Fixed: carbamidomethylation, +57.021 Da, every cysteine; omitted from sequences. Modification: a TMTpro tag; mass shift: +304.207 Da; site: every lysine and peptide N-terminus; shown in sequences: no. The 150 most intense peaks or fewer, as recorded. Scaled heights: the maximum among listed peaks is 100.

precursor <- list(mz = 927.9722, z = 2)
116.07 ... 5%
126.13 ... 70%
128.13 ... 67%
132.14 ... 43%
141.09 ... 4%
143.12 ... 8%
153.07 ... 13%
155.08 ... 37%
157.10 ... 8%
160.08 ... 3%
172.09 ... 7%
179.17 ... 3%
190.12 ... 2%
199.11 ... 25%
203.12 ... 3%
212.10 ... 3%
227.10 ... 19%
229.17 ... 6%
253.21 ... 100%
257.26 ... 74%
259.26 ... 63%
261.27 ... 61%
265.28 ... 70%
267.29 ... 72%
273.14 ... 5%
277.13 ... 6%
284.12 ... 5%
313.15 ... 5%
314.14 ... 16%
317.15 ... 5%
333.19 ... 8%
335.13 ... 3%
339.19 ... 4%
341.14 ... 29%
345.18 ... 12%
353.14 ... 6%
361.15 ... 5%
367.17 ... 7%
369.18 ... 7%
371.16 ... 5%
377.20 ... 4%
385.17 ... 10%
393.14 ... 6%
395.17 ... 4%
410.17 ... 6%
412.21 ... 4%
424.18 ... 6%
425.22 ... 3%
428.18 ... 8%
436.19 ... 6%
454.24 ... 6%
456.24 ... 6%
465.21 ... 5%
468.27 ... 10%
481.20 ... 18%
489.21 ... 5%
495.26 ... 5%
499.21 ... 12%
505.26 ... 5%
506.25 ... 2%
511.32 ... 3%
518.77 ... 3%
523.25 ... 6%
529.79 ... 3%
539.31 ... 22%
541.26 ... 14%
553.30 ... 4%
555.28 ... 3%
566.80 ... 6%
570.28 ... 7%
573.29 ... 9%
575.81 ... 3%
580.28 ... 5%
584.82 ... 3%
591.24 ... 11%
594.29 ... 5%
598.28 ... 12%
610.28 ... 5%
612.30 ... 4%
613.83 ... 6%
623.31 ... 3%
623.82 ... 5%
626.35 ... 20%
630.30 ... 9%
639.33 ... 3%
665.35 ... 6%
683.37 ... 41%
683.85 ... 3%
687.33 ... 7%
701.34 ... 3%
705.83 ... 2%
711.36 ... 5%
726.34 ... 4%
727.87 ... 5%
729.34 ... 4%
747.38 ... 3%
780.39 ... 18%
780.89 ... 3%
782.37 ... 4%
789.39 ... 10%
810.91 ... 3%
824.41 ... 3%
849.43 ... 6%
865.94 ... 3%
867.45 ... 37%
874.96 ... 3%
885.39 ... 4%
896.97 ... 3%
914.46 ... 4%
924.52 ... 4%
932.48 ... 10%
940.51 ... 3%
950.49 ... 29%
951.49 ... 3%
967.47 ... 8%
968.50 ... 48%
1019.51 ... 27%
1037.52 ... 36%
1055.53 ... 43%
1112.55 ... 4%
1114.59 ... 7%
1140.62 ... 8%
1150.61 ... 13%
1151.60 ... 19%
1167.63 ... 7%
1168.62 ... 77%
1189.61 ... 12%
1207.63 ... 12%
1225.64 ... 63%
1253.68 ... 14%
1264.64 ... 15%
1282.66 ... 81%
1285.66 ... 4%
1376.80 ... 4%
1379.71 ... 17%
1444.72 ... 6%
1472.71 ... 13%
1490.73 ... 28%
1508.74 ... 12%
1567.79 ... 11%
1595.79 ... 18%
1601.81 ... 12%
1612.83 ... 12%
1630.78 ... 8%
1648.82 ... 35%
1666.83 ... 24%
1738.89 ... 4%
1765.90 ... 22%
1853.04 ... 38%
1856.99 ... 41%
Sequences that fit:
- YASGPSTSLGGPESAVA: secure, 99%
Modifications: only the fixed ones | Molecular formula: C74[13C]7H128N18[15N]2O29 | Intensity explained: 46% | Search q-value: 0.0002 | Observed mass: 1853.930 Da
Peak labels: reporter = 126.13 | reporter = 128.13 | reporter = 132.14 | GGP internal = 212.10 | GPE internal = 284.12 | ASGP internal = 313.15 | GGPE internal = 341.14 | PESA internal = 385.17 | b1 = 468.27 | a2 = 511.32 | b2 = 539.31 | y6-H2O = 555.28 | y6 = 573.29 | y7-H2O = 612.30 | b3 = 626.35 | y7 = 630.30 | b4-H2O = 665.35 | b4 = 683.37 | y8 = 687.33 | b6-H2O = 849.43 | b6 = 867.45 | a7 = 940.51 | b7-H2O = 950.49 | b7-H2O 13C = 951.49 | b7 = 968.50 | b8-H2O = 1037.52 | b8 = 1055.53 | a9 = 1140.62 | b9-H2O = 1150.61 | b9-H2O 13C = 1151.60 | b9 = 1168.62 | b10-H2O = 1207.63 | b10 = 1225.64 | b11-H2O = 1264.64 | b11 = 1282.66 | b12 = 1379.71 | b13-H2O = 1490.73 | b13 = 1508.74 | a14 = 1567.79 | b14 = 1595.79 | b15-H2O = 1648.82 | b15 = 1666.83 | b16 = 1765.90

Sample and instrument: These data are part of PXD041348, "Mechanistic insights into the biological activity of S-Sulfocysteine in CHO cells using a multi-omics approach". Species: Cricetulus griseus. Recorded for this sample: run type: fraction series; strain: CHO-K1 GS; material: cells; extract: tryptic peptides, high pH reversed-phase fraction; fraction: fraction 2. Enzymatic digestion was performed using trypsin. Measurements were performed with timsTOF Pro as the instrument.